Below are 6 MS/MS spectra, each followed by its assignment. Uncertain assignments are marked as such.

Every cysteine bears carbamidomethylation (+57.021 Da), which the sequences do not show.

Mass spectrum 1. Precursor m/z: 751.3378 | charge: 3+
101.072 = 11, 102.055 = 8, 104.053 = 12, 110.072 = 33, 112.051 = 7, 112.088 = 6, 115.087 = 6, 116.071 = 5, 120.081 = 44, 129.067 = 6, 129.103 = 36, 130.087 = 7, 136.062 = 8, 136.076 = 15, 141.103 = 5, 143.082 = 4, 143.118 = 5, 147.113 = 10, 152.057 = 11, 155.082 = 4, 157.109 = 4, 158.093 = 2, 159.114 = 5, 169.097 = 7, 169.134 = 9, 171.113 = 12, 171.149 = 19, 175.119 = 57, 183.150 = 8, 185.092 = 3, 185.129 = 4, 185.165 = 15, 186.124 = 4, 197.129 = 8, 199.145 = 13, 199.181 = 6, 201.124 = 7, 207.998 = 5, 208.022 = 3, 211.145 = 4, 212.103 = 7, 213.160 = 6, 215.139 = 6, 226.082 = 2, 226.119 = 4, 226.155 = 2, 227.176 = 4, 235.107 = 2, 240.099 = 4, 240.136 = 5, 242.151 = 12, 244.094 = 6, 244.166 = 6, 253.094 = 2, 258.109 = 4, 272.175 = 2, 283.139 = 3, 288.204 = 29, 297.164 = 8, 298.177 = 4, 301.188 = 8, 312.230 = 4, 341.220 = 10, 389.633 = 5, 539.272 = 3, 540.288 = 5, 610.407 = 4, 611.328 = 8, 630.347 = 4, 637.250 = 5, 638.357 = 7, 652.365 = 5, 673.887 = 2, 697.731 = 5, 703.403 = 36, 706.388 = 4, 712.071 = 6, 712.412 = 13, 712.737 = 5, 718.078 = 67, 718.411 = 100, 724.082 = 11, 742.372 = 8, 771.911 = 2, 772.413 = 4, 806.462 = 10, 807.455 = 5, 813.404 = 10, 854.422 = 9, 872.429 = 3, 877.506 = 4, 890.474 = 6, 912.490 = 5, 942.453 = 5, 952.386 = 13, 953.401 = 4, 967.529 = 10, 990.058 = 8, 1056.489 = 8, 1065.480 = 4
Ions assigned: y1 +R at 175.119, y2 +L at 288.204, y4 +HD at 540.288, y5 +A at 611.328, y6 +M at 742.372, y7 +A at 813.404, y8 +E at 942.453, y9 +N at 1056.489, b7 at 637.250, b10 +LSD at 952.386, b11 +L at 1065.480, y1-H2O at 157.109, y1-NH3 at 158.093, b3-H3PO4 at 297.164, b7-H3PO4 at 539.272, b8-H3PO4 at 652.365, b10-H3PO4 at 854.422, Imm-E at 102.055, Imm-M at 104.053, Imm-H at 110.072, Imm-R-NH3 at 112.088
Best candidate: RGT(+79.97)AGGGLSDLMNEAMAHDLR
Confidence: 98%
Monoisotopic mass: 2250.9875 Da | Measured neutral mass: 2250.992 Da

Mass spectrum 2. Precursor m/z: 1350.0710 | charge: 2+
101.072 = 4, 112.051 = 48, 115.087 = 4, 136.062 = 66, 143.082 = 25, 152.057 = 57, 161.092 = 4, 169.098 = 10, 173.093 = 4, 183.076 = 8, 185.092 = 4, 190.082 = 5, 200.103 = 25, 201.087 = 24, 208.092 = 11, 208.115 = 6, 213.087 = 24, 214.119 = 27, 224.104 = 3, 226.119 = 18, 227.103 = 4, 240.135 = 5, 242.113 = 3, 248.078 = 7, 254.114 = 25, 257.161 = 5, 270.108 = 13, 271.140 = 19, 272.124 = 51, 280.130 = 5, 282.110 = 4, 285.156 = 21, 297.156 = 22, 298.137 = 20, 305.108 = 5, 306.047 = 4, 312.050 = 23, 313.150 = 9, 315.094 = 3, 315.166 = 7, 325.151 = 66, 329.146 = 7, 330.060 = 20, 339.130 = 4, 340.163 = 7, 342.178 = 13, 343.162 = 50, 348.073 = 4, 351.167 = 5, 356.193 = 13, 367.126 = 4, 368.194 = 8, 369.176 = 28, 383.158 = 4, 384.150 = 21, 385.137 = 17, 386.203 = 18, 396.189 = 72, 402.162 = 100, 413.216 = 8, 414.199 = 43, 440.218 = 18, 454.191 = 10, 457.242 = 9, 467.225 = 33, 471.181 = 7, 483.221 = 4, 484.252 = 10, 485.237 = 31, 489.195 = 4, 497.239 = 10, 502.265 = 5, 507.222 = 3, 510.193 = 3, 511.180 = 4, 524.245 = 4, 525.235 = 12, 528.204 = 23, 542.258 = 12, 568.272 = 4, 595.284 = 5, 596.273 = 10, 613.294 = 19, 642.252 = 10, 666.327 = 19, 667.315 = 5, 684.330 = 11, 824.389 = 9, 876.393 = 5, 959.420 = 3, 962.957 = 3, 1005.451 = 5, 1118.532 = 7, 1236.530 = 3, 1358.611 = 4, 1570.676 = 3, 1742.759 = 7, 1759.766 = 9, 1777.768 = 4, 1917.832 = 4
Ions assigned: y2 +GN at 190.082, y3 +D at 305.108, y4 +P at 402.162, y5 +S at 489.195, b2 +EA at 201.087, b3 +A at 272.124, b4 +A at 343.162, b5 +A at 414.199, b6 +A at 485.237, b7 +Q at 613.294, b8 +A at 684.330, y4-H2O at 384.150, y4-NH3 at 385.137, y5-H2O at 471.181, y6-H2O at 528.204, y7-H2O at 642.252, y12-H3PO4 at 1236.530, y17-H3PO4 at 1759.766, y19-H3PO4 at 1917.832, y19-H3PO4++ at 959.420, b2-H2O at 183.076, b3-H2O at 254.114, b4-H2O at 325.151, b5-H2O at 396.189, b6-H2O at 467.225, b7-H2O at 595.284, b7-NH3 at 596.273, b8-H2O at 666.327, b10-H2O at 824.389, a2 at 173.093, a4 at 315.166, a5 at 386.203, a6 at 457.242, int. AA-CO at 115.087, int. AA at 143.082, int. SP at 185.092, int. AQ at 200.103, int. PD at 213.087, int. AAA at 214.119, int. GSP-H2O at 224.104, int. GSP at 242.113, int. PDG at 270.108, int. AAQ at 271.140, int. ING at 285.156, int. AAAQ at 342.178, int. PTTSH at 524.245, Imm-Q at 101.072
Best candidate: EAAAAAQAGTPTTSHS(+79.97)HQEINGSPDGN
Confidence: 70%
Close rivals: EAAAAAQAGTPTTSHSHQEINGS(+79.97)PDGN 15%; EAAAAAQAGT(+79.97)PTTSHSHQEINGSPDGN 5%
These differ only in where the modification sits.
Measured neutral mass: 2698.127 Da

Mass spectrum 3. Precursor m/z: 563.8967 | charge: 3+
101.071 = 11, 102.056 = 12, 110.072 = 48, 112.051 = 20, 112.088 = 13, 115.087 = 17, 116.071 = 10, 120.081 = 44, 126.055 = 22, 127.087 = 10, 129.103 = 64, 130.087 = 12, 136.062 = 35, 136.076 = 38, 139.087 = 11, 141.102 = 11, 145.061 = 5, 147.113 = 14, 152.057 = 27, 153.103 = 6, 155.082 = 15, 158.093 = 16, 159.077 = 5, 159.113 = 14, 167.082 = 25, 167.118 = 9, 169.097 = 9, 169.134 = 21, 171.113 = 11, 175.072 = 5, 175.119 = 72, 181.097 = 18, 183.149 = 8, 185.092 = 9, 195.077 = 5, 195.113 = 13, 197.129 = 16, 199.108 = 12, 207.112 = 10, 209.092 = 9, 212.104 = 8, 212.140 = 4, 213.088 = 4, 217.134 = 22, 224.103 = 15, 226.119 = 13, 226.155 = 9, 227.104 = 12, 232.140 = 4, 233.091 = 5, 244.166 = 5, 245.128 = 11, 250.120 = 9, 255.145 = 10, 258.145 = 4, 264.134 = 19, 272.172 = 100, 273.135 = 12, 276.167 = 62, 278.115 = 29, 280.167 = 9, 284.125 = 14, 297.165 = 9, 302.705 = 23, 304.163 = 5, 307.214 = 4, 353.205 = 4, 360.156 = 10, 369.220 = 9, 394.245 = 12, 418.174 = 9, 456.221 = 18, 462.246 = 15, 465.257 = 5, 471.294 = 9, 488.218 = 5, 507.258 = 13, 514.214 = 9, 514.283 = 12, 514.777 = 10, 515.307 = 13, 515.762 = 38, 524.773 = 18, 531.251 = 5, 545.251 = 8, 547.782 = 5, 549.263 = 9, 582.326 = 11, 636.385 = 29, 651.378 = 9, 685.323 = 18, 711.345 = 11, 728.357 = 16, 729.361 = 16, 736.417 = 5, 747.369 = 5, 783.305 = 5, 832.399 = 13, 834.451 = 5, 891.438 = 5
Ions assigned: y1 +R at 175.119, y2 +T at 276.167, y5 +SAD at 549.263, y7 +PT at 747.369, b2 +SG at 145.061, y1-NH3 at 158.093, y5-H2O at 531.251, b5-H3PO4 at 418.174, Imm-E at 102.056, Imm-R-NH3 at 112.088, Imm-F at 120.081
Best candidate: SGS(+79.97)FGPESNPTSADTR
Confidence: 40%
Close rivals: SGSFGPES(+79.97)NPTSADTR 30%; S(+79.97)GSFGPESNPTSADTR 10%
These differ only in where the modification sits.
Measured neutral mass: 1688.668 Da

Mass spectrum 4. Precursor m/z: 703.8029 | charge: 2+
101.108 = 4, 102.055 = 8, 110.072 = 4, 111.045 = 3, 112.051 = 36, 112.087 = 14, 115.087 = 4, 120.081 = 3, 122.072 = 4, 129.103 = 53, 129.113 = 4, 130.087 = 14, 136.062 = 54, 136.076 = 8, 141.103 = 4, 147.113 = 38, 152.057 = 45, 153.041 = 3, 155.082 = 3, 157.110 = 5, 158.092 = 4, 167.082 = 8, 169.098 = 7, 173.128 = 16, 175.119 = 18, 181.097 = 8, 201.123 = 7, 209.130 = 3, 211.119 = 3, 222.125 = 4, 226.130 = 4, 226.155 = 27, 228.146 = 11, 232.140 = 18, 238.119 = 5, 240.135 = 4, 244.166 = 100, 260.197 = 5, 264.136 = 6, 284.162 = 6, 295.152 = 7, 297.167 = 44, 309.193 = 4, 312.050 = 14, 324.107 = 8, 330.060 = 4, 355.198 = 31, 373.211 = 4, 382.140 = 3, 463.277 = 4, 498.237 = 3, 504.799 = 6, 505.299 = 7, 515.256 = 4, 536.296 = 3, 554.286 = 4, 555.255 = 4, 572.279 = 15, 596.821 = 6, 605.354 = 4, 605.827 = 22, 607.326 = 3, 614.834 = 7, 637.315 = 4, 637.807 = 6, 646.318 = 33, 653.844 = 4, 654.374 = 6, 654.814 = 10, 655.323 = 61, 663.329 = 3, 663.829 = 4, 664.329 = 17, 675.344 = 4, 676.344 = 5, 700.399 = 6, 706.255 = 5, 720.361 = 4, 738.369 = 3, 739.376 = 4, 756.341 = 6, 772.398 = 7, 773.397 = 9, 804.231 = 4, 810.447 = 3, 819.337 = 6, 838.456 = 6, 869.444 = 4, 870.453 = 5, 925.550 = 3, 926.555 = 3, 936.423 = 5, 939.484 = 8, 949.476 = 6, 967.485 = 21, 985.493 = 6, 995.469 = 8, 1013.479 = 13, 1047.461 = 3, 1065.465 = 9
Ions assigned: y1 +K at 147.113, y2 +P at 244.166, y3 +E at 373.211, b2 +RS(+79.97) at 324.107, y1-H2O at 129.103, y1-NH3 at 130.087, y2-H2O at 226.155, y3-H2O at 355.198, b2-H3PO4 at 226.130, b6-H2O at 804.231, b8-H3PO4 at 936.423, b9-H3PO4 at 1065.465, a1 at 129.113, precursor-H3PO4++ at 654.814, Imm-K at 101.108, Imm-E at 102.055, Imm-R-NH3 at 112.087
Best candidate: RS(+79.97)S(+79.97)TETLVEPK
Confidence: 50%
Close rivals: RS(+79.97)ST(+79.97)ETLVEPK 25%; RS(+79.97)STET(+79.97)LVEPK 10%
These differ only in where the modification sits.
Measured neutral mass: 1405.591 Da

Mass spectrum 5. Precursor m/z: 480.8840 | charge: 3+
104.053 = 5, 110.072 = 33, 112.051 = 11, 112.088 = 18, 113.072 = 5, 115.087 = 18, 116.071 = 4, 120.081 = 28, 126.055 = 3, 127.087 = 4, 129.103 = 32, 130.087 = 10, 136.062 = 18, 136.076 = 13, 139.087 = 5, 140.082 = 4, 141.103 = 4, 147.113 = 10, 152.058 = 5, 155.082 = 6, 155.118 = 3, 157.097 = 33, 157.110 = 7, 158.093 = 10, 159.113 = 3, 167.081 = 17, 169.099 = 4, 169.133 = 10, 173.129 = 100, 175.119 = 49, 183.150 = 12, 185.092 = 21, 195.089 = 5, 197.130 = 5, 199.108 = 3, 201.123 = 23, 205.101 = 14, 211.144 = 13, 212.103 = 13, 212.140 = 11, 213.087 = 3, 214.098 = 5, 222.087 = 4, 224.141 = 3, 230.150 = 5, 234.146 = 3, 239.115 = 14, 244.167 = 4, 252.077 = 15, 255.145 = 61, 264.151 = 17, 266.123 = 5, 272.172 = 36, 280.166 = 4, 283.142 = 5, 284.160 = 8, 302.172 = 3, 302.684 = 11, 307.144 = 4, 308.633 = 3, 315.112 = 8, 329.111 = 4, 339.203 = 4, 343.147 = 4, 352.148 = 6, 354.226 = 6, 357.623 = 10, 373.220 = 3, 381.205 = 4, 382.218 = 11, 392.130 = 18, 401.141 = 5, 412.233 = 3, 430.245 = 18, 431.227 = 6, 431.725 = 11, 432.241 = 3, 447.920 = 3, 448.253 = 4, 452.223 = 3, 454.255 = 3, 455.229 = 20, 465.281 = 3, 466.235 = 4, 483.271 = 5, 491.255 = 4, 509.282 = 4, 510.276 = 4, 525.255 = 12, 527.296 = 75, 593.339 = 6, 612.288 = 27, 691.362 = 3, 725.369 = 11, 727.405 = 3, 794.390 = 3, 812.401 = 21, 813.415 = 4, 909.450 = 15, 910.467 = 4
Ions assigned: y1 +R at 175.119, y2 +P at 272.172, y3 +T at 373.220, y4 +G at 430.245, y5 +P at 527.296, y5++ at 264.151, y7 +SI at 727.405, b2 +TH at 239.115, b5++ +S(+79.97)NH at 329.111, b6++ +G at 357.623, b7++ +S at 401.141, y1-H2O at 157.110, y1-NH3 at 158.093, y2-NH3 at 255.145, y4-H2O at 412.233, y5-H2O at 509.282, y5-NH3 at 510.276, b6-H3PO4++ at 308.633, b7-H3PO4++ at 352.148, b7-H2O++ at 392.130, Imm-H at 110.072, Imm-R-NH3 at 112.088
Best candidate: THS(+79.97)NHGSIPGTPR
Confidence: 98%
Monoisotopic mass: 1439.6307 Da | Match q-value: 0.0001 | Measured neutral mass: 1439.630 Da

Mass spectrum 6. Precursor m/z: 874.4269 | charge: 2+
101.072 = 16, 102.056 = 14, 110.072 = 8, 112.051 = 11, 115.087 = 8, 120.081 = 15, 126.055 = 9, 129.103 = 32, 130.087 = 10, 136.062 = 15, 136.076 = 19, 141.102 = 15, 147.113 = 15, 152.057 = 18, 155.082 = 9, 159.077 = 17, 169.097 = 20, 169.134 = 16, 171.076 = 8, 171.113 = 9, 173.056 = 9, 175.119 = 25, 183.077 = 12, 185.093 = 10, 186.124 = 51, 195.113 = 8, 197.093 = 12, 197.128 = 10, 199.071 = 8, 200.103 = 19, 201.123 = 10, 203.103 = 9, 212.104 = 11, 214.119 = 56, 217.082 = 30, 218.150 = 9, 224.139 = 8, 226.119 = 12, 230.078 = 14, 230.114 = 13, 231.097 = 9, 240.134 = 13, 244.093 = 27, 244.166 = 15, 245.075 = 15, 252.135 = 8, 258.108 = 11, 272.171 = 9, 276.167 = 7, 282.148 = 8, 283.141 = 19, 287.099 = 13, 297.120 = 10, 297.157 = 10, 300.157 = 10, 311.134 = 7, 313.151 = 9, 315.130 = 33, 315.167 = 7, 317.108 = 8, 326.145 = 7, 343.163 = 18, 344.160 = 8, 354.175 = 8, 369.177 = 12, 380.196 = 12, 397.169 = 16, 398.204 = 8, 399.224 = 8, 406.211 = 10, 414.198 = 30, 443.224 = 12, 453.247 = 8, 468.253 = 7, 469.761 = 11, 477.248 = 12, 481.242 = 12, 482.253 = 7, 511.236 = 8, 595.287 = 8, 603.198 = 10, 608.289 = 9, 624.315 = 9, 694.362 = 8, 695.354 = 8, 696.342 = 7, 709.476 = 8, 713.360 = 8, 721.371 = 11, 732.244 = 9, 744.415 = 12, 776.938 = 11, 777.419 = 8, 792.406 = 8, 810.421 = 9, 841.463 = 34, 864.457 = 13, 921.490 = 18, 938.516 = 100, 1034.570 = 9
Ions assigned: y1 +K at 147.113, y2 +A at 218.150, y7 at 744.415, y8 +P at 841.463, y9 +P at 938.516, y9++ at 469.761, b2 +NV at 214.119, b3 +T at 315.167, b5 +GA at 443.224, y1-H2O at 129.103, y1-NH3 at 130.087, y2-NH3 at 201.123, y9-NH3 at 921.490, b2-NH3 at 197.093, b3-H2O at 297.157, b4-H2O at 354.175, a2 at 186.124, int. TGA-H2O at 212.104, int. TGA at 230.114, int. PNA at 283.141, int. PPNA at 380.196, int. PPPN at 406.211, int. PPPNA at 477.248, int. PPNAM at 511.236, int. PPPNAM at 608.289, int. PPNAML at 624.315
Best candidate: NVTGAT(+79.97)SVPPPNAMLAK
Confidence: 55%
Close rivals: NVTGATS(+79.97)VPPPNAMLAK 45%
These differ only in where the modification sits.
Measured neutral mass: 1746.839 Da

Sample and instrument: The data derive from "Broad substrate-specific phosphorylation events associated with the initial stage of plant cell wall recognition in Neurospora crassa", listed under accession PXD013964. The sample derives from Neurospora crassa. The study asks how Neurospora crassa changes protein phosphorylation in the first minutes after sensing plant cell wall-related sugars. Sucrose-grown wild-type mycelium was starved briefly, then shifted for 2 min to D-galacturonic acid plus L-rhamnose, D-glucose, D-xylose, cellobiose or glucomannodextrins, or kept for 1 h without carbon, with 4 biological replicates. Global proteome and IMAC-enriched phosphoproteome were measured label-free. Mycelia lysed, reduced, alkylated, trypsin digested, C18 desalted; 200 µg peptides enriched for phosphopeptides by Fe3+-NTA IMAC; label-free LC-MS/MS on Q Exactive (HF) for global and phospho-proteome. Proteins were cut into peptides with trypsin.